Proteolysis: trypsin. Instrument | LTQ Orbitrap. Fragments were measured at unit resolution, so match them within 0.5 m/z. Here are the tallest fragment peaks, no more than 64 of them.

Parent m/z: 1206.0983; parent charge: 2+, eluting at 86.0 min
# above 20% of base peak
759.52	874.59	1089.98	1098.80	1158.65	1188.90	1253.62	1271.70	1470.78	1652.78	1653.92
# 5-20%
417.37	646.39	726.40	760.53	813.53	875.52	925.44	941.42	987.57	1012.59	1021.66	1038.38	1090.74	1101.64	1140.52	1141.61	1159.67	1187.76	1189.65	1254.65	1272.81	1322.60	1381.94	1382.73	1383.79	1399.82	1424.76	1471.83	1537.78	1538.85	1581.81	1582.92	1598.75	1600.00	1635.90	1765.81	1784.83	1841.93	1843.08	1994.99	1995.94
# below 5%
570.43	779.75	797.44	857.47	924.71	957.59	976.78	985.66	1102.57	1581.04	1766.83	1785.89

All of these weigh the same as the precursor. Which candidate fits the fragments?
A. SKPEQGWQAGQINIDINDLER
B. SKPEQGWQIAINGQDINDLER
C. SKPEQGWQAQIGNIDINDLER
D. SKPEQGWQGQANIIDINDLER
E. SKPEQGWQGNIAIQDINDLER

The answer is C. Matched b and y ions per candidate: 22 for A, 17 for B, 26 for C, 19 for D and 17 for E.

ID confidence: 99%
Annotation: 417.37 [y3], 646.39 [y5], 759.52 [y6], 874.59 [y7], 987.57 [y8], 1101.64 [y9], 1158.65 [y10], 1271.70 [y11], 1399.82 [y12], 1470.78 [y13], 1598.75 [y14], 1784.83 [y15], 1841.93 [y16], 985.66 [y17++], 1098.80 [y19++], 570.43 [b5], 813.53 [b7], 941.42 [b8], 1012.59 [b9], 1140.52 [b10], 1253.62 [b11], 1424.76 [b13], 1537.78 [b14], 1652.78 [b15], 1765.81 [b16], 1994.99 [b18], 857.47 [y7-NH3], 1382.73 [y12-NH3], 1581.81 [y14-NH3], 1635.90 [b15-NH3], 760.53 [y6 isotope], 875.52 [y7 isotope], 1102.57 [y9 isotope], 1159.67 [y10 isotope], 1272.81 [y11 isotope], 1383.79 [y12-NH3 isotope], 1471.83 [y13 isotope], 1538.85 [b14 isotope], 1582.92 [y14-NH3 isotope], 1653.92 [b15 isotope], 1785.89 [y15 isotope], 1843.08 [y16 isotope], 1995.94 [b18 isotope]